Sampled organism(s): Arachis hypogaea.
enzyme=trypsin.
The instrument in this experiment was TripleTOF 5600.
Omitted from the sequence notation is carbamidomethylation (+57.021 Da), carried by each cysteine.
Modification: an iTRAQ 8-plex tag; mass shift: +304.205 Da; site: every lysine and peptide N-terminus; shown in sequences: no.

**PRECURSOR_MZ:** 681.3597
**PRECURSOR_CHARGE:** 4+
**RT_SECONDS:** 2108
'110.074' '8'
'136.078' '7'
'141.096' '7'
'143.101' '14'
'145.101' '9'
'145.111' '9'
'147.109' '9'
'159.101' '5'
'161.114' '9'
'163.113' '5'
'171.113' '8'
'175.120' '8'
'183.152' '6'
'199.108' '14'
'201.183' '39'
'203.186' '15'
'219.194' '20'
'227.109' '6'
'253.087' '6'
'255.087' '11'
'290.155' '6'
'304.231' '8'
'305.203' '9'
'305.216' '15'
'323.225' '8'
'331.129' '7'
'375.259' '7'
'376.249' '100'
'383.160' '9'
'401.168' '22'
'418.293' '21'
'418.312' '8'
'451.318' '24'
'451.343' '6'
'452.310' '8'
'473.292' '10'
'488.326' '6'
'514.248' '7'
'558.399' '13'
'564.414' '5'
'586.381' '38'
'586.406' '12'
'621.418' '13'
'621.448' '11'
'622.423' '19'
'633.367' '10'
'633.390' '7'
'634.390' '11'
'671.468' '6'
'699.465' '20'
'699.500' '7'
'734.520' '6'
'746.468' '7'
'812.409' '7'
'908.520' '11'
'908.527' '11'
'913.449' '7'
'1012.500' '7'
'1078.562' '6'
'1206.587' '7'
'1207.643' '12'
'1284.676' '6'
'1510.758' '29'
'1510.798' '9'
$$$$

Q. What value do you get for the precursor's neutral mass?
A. The calculation (m/z − 1.00728) × 4 returns 2721.410 Da.

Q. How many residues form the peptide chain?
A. The peptide has 18 residues.

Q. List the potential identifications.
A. APILPTSDLPENFDWRDK
Posterior probability: 0.99

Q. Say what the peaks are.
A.
b1	376.249
internal PTSD	401.168
y1	451.318
internal PTSDL	514.248
a3	558.399
b3	586.381
a4	671.468
b4	699.465
y10++	812.409
y4	908.527
y12++	913.449
y14++	1012.500
y7	1284.676
y9	1510.758

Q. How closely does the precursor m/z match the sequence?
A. Calculated m/z: 681.3720; error: -18.0 ppm.